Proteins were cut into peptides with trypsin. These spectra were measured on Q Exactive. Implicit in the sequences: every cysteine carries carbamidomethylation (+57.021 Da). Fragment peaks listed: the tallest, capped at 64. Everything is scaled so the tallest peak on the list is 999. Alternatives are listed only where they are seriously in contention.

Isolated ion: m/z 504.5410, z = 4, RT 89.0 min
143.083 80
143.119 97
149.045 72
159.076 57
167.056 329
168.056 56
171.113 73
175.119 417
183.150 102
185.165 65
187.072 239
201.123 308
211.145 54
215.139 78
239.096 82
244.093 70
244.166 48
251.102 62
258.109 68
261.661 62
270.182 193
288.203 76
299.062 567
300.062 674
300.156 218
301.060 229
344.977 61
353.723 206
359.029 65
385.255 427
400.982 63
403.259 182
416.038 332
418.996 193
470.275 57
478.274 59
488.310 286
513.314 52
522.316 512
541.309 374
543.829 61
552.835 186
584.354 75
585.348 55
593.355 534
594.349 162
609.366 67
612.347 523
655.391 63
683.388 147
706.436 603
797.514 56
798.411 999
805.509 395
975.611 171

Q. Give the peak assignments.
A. y1 = 175.119, y2 = 288.203, y3 = 385.255, y4 = 522.316, y4²⁺ = 261.661, y5 = 593.355, y6 = 706.436, y6²⁺ = 353.723, y7 = 805.509, y7²⁺ = 403.259, y9 = 975.611, y9²⁺ = 488.310, y10²⁺ = 552.835, y11²⁺ = 609.366, b4 = 470.275, b5 = 541.309, b6 = 612.347, b7 = 683.388, b8 = 798.411, y10-H2O²⁺ = 543.829, a5 = 513.314, a6 = 584.354, a7 = 655.391, int. AA = 143.083, int. VA-CO = 143.119, int. AD-CO = 159.076, int. VA = 171.113, int. PL-CO = 183.150, int. AD = 187.072, int. PL = 211.145, int. AAD = 258.109, int. GLV = 270.182, int. ADL = 300.156

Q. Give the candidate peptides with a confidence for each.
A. VRDVAAADLEGLVLAHPLR
Estimated confidence: confident, 99%
Competing matches: none

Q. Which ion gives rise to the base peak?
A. The peak at m/z 798.411 is the ion b8, which here means the first 8 residues (VRDVAAAD), charge 1+.

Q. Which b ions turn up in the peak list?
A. b4, b5, b6, b7 and b8.